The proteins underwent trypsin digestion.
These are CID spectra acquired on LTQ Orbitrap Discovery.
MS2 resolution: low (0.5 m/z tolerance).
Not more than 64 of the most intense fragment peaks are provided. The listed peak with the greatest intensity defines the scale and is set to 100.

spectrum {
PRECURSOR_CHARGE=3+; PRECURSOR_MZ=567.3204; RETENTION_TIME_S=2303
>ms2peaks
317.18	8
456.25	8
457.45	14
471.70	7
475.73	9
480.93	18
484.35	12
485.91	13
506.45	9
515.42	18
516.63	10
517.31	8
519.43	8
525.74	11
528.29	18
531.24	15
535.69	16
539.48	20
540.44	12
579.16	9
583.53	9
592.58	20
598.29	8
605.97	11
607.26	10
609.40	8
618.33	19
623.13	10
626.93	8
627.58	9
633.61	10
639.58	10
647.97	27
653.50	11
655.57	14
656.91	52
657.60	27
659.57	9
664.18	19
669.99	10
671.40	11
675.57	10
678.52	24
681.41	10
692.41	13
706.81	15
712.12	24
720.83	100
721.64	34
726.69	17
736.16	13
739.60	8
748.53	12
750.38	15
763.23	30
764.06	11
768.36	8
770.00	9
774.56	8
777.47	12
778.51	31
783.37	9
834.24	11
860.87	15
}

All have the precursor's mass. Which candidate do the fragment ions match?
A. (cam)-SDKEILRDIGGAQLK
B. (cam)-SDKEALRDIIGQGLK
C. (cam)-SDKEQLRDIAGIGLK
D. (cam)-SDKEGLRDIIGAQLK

C, (cam)-SDKEQLRDIAGIGLK.

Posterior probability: 85%
Assignments: y(3) 317.18 | y(7) 671.40 | y(9)++ 471.70 | y(10)++ 528.29 | y(11)++ 592.58 | y(12)++ 656.91 | y(14)++ 778.51 | b(4) 517.31 | b(8)++ 515.42 | b(12)++ 692.41 | b(14)++ 777.47 | b(10)-H2O++ 598.29 | b(13)++ or y(13)++ 720.83